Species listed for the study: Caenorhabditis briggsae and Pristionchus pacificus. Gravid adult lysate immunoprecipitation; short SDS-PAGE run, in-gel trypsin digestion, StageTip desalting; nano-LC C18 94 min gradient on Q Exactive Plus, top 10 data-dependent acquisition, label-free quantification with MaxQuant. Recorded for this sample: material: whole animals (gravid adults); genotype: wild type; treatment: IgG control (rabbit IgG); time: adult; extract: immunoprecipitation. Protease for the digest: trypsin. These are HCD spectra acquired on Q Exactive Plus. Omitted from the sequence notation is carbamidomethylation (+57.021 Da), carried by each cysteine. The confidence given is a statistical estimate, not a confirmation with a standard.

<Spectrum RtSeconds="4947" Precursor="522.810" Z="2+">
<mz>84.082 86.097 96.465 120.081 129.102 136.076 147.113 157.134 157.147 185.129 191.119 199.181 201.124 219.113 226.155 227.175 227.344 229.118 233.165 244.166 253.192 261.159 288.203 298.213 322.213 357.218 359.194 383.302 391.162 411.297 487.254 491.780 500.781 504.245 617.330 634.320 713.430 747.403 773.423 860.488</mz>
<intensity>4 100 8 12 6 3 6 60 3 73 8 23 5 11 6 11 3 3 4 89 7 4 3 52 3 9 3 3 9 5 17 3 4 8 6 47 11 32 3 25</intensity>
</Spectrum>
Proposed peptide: ALLLFGADPK (0.99)
Modified residues: none
Formula: C50H81N11O13
Theoretical neutral mass: 1043.6015 Da
Cleavages seen: 7 of 9
From protein: phospholipase A2 (WBGene00095726, A0A2A6BJM1)
Species: Pristionchus pacificus
Observed mass: 1043.605 Da
Order not fixed by the main ion series: A1-L2, G6-A7
Fragment ions: K-NH3 immonium 84.082 | L/I immonium 86.097 | F immonium 120.081 | y1-H2O 129.102 | y1 147.113 | a2 157.134 | b2 185.129 | internal LL-CO 199.181 | y2-H2O 226.155 | internal LL 227.175 | internal LF-CO 233.165 | y2 244.166 | internal LF 261.159 | b3 298.213 | y3 359.194 | a4 383.302 | internal FGAD 391.162 | b4 411.297 | y5 487.254 | y6 634.320 | y7 747.403 | y8 860.488